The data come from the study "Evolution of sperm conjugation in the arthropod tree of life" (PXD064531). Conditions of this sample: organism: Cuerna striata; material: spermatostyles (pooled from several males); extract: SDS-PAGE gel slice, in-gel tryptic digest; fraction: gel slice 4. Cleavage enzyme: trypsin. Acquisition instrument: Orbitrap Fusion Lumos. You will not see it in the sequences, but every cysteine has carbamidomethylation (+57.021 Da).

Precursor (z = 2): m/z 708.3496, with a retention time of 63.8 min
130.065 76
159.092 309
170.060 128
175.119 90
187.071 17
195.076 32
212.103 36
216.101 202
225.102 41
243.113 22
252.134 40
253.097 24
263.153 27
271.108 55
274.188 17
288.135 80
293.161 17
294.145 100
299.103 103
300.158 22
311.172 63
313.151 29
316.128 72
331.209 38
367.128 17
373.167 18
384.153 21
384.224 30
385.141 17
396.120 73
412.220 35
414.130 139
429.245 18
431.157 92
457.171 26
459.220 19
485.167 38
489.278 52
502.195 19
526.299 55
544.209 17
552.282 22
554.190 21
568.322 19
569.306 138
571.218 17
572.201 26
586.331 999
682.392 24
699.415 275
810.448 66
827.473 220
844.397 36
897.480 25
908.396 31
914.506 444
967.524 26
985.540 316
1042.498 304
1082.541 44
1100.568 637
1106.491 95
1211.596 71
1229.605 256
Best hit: WEDASQLPGTGVR
Confidence in the match: very high, 99%
Mods: none; Elemental formula: C61H94N18O21; Bonds covered: 11 of 12; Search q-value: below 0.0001; Observed mass: 1414.685 Da; Order not shown by the fragments: G9-T10
Fragment ions: imm. W (159.092), y1 (175.119), int DA (187.071), y2 (274.188), a2 (288.135), int PGTG (313.151), b2 (316.128), y3 (331.209), int PGTGV (412.220), b3 (431.157), y5 (489.278), b4 (502.195), y6-H2O (568.322), y6-NH3 (569.306), b5-H2O (571.218), y6 (586.331), y7-NH3 (682.392), y7 (699.415), y8-NH3 (810.448), y8 (827.473), y9-NH3 (897.480), y9 (914.506), y10-H2O (967.524), y10 (985.540), y11 (1100.568), y12-H2O (1211.596), y12 (1229.605)